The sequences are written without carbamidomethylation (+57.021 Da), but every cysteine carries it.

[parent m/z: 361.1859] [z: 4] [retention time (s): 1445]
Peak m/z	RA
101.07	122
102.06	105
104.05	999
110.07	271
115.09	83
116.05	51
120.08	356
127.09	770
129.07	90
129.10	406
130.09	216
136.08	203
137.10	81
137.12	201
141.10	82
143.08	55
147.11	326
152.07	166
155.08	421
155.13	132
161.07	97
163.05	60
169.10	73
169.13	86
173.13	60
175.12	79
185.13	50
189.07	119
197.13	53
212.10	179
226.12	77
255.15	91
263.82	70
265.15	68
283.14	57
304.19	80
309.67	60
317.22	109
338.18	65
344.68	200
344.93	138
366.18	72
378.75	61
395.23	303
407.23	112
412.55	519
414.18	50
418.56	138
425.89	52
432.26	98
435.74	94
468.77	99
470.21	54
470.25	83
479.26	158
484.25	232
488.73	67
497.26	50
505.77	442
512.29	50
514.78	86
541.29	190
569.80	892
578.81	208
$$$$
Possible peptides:
1) MGPGAASGGERPNLK [0.99]
PTMs: none; Elemental formula: C59H100N20O20S; Calculated mass: 1440.7143 Da; Matched intensity: 45%; Backbone bonds with an ion: 7 of 14
Marked peaks: 147.11 (y1); 407.23 (y7²⁺); 435.74 (y8²⁺); 479.26 (y9²⁺); 514.78 (y10²⁺); 578.81 (y12²⁺); 418.56 (y13³⁺); 189.07 (b2); 414.18 (b5); 129.10 (y1-H2O); 130.09 (y1-NH3); 470.25 (y9-H2O²⁺); 505.77 (y10-H2O²⁺); 541.29 (y11-H2O²⁺); 569.80 (y12-H2O²⁺); 161.07 (a2); 212.10 (GPG internal); 226.12 (PGA internal); 283.14 (GPGA internal); 102.06 (imm E); 104.05 (imm M)

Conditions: Biological source: Homo sapiens. Conditions of this sample: material: cells; strain: 143B.TK- and its rho0 derivative (mixed); method: SILAC labelling, Q Exactive; silac mix: rho0 cells versus parental 143B.TK- cells. Digestion protease: trypsin. Tandem mass spectra were obtained by HCD.